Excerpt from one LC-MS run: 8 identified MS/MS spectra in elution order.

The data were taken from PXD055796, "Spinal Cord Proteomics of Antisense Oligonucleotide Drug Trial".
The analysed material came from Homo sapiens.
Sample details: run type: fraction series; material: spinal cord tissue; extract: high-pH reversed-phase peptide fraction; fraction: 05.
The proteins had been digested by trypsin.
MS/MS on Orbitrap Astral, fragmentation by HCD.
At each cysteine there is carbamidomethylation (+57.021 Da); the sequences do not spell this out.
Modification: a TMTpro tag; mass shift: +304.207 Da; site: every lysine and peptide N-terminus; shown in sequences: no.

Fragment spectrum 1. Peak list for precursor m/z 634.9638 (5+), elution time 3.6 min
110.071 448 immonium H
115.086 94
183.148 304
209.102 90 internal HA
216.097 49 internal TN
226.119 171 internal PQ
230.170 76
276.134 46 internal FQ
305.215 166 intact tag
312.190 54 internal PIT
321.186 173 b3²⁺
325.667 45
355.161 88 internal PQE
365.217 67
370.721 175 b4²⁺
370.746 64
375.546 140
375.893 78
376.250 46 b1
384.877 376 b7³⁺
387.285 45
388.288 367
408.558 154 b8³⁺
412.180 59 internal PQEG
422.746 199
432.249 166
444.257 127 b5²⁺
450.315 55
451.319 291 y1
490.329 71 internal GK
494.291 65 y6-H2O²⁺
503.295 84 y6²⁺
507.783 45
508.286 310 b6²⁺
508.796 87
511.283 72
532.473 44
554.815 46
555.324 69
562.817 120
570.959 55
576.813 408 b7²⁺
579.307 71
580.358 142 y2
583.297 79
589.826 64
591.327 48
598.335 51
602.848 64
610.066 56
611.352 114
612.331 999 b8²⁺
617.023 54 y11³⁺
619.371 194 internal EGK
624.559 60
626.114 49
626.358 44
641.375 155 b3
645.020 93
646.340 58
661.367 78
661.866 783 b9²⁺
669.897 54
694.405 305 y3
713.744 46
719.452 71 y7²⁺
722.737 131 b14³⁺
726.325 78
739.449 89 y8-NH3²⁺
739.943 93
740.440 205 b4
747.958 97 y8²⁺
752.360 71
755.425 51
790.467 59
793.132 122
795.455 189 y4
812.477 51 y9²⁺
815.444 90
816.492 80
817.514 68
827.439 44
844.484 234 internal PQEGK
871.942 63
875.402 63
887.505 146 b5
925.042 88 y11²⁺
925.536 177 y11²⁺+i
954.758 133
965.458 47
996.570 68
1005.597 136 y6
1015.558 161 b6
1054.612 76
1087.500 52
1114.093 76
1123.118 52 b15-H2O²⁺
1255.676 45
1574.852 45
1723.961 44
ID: AQHVFQHAVPQEGKPITNQ(+0.98)K
Posterior probability: 95%
Not ruled out: none close
PTMs: deamidation on Q19; From protein: Bleomycin hydrolase (BLMH, Q13867); Taxon: Homo sapiens

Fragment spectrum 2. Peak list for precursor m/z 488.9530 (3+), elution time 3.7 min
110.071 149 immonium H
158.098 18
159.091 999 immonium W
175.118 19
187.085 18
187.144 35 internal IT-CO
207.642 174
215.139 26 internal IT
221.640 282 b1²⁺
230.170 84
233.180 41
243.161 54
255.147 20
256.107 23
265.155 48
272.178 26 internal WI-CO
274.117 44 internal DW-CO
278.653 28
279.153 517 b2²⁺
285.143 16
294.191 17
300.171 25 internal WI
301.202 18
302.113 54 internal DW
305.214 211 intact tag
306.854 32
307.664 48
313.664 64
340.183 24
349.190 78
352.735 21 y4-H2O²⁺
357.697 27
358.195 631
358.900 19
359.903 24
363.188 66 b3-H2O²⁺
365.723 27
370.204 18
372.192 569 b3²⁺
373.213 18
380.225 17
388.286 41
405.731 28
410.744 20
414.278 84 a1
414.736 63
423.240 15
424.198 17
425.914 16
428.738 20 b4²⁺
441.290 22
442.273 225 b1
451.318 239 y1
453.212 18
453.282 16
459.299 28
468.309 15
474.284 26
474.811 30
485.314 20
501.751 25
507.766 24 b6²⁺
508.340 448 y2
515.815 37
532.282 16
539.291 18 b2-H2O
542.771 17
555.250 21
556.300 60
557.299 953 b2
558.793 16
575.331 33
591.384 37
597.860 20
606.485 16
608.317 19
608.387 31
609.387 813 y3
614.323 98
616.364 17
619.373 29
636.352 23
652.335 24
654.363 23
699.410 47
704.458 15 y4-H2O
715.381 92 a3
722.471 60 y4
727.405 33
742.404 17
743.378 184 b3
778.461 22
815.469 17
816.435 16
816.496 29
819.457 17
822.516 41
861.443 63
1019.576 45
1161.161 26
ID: HDWITGK
Posterior probability: 98%
Not ruled out: none close
PTMs: only the fixed ones; From protein: Dihydropteridine reductase (QDPR, P09417); Taxon: Homo sapiens; Cleavage: one end was not made by the enzyme

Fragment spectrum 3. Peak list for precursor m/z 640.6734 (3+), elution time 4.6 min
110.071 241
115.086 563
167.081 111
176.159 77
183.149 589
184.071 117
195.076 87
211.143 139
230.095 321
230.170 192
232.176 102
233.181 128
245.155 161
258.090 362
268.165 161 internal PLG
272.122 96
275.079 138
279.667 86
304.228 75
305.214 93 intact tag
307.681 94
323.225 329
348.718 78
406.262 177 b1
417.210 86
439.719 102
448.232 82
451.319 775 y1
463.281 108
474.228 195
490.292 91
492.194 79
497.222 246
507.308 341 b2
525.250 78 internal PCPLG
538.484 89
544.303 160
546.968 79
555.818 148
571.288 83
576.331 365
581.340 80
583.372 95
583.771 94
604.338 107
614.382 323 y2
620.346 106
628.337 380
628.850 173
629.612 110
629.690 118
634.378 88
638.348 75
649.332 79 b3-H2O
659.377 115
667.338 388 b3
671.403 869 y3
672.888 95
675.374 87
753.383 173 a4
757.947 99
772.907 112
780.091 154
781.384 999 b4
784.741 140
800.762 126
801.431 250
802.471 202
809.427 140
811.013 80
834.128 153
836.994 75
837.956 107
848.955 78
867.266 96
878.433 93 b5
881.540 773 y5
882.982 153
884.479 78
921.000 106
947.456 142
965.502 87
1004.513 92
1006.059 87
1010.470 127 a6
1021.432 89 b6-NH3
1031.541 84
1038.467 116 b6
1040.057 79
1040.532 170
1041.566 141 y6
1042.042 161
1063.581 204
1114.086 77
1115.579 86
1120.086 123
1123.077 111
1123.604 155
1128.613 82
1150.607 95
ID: TTCNPCPLGYK picked at isotope +1
Posterior probability: 99%
Not ruled out: none close
PTMs: only the fixed ones; From protein: von Willebrand factor (VWF, P04275); Taxon: Homo sapiens

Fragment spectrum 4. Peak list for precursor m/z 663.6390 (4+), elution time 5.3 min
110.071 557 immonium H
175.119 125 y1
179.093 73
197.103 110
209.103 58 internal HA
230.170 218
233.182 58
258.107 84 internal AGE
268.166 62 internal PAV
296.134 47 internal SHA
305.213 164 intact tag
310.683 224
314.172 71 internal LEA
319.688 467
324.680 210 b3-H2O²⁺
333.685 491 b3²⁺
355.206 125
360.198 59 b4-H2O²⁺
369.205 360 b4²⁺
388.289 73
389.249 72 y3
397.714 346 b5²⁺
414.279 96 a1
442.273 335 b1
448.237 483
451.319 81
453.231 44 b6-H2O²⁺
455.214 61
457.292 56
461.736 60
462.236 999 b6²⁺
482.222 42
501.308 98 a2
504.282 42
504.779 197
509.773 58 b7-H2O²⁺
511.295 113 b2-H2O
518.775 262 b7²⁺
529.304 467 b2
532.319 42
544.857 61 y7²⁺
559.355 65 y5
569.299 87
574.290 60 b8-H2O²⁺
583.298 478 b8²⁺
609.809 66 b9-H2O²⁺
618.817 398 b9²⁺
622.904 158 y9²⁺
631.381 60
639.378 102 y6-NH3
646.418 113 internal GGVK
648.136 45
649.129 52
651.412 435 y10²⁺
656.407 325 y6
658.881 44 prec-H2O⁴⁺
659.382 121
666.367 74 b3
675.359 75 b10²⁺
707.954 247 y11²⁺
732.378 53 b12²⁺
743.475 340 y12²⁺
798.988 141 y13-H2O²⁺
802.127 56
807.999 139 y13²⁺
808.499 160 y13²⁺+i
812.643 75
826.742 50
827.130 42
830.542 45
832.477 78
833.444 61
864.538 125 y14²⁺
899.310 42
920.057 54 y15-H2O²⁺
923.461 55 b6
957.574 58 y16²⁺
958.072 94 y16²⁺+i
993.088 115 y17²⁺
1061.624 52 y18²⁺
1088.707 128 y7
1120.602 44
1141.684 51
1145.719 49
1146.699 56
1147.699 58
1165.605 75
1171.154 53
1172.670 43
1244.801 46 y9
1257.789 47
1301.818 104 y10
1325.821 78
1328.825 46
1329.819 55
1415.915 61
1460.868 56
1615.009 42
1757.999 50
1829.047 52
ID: HSHAGELEALGGVKPAVLTR picked at isotope +1
Posterior probability: 99%
Not ruled out: none close
PTMs: only the fixed ones; From protein: Band 3 anion transport protein (SLC4A1, P02730); Taxon: Homo sapiens

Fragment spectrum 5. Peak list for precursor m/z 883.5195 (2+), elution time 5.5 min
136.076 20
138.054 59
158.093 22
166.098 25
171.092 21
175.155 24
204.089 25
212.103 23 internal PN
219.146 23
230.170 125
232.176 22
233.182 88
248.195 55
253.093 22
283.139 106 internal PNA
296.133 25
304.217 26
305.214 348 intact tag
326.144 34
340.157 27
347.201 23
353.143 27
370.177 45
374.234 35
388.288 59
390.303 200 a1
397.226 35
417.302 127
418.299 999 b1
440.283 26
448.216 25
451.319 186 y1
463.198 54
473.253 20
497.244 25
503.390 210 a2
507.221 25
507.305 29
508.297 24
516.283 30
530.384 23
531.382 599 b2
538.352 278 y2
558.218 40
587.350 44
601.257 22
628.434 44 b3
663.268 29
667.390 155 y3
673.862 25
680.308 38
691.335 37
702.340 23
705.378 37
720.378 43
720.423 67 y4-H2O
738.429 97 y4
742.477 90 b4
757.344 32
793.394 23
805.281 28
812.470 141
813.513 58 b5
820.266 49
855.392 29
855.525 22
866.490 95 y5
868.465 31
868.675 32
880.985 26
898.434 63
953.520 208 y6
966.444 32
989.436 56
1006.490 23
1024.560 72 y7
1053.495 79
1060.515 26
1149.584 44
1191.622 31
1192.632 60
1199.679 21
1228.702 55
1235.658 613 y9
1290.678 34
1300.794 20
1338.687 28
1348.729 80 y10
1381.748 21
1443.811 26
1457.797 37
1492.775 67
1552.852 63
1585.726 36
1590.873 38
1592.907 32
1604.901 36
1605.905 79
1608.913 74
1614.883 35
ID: LIPNASQAESK
Posterior probability: 99%
Not ruled out: none close
PTMs: only the fixed ones; From protein: 14-3-3 protein zeta/delta (YWHAZ, P63104); Taxon: Homo sapiens; Cleavage: one end was not made by the enzyme

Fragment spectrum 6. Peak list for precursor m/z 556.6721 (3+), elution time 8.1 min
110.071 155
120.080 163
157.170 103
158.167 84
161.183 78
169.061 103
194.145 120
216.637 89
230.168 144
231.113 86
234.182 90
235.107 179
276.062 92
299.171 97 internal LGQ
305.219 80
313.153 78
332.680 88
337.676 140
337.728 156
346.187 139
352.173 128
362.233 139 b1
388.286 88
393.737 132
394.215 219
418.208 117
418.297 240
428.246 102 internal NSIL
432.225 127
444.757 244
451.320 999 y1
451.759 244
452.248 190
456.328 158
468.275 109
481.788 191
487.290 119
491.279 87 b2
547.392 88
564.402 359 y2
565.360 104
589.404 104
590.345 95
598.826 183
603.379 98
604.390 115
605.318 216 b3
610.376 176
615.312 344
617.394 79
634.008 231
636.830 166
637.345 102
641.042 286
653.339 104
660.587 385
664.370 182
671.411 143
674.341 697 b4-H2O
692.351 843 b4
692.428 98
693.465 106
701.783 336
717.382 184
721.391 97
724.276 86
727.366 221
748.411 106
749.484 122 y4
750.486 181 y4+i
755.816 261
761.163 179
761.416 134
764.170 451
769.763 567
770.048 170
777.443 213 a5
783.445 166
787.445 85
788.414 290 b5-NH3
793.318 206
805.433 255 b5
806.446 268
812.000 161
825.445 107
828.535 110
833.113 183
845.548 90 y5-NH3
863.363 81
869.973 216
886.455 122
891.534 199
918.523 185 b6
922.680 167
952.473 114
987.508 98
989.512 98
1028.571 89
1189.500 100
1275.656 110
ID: GENSILGQLK picked at isotope +1
Posterior probability: 99%
Not ruled out: none close
PTMs: only the fixed ones; From protein: Phospholipase D1 (PLD1, Q13393); Taxon: Homo sapiens

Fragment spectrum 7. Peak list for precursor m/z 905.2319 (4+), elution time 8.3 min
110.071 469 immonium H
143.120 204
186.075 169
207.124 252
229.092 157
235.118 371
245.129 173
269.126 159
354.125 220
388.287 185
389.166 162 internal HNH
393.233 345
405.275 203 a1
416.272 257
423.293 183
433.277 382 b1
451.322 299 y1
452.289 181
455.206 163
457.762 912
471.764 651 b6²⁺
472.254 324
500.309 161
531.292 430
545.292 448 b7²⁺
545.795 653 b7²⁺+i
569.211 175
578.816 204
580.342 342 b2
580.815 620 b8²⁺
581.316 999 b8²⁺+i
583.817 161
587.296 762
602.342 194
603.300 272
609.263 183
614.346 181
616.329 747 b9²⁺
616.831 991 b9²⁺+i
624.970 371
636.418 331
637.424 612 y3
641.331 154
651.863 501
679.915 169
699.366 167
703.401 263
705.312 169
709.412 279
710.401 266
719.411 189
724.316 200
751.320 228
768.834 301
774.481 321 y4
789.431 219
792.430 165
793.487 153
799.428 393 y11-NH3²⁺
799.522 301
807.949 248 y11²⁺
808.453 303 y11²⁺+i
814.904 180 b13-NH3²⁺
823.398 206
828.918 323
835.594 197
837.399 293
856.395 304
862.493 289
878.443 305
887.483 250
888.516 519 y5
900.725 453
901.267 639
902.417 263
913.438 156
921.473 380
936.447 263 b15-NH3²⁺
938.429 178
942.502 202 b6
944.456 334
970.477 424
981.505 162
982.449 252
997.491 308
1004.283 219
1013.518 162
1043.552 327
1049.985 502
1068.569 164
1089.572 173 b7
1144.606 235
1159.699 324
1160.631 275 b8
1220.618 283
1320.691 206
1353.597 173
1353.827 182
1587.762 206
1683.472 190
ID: QFAGPHFAAVNSNNEIIITDFHNHSVK picked at isotope +2
Posterior probability: 90%
Not ruled out: none close
PTMs: only the fixed ones; From protein: Tripartite motif-containing protein 2 (TRIM2, Q9C040); Taxon: Homo sapiens

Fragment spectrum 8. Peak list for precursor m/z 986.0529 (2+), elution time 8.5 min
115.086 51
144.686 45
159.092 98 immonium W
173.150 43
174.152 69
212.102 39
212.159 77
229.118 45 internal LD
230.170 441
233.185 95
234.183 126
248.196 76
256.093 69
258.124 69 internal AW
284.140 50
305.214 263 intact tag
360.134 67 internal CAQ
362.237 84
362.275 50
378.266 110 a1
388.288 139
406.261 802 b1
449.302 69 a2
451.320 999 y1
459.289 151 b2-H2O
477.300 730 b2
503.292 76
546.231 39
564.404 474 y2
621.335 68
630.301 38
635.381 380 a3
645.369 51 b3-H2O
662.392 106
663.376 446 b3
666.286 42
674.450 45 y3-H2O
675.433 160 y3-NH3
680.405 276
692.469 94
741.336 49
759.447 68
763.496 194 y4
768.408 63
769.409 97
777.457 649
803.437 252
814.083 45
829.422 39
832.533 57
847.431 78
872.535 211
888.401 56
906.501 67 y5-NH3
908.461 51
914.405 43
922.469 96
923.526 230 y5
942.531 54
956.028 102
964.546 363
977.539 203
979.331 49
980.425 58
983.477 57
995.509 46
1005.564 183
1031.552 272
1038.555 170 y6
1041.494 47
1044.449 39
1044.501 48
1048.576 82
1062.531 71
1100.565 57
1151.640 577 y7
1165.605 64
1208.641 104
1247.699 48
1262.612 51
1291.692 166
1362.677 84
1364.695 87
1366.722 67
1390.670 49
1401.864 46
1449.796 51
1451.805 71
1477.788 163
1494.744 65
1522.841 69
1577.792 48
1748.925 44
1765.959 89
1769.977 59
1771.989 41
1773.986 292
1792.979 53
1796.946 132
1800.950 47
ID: TAWRLDCAQLK picked at isotope +1
Posterior probability: 90%
Not ruled out: none close
PTMs: only the fixed ones; From protein: 2',3'-cyclic-nucleotide 3'-phosphodiesterase (CNP, P09543); Taxon: Homo sapiens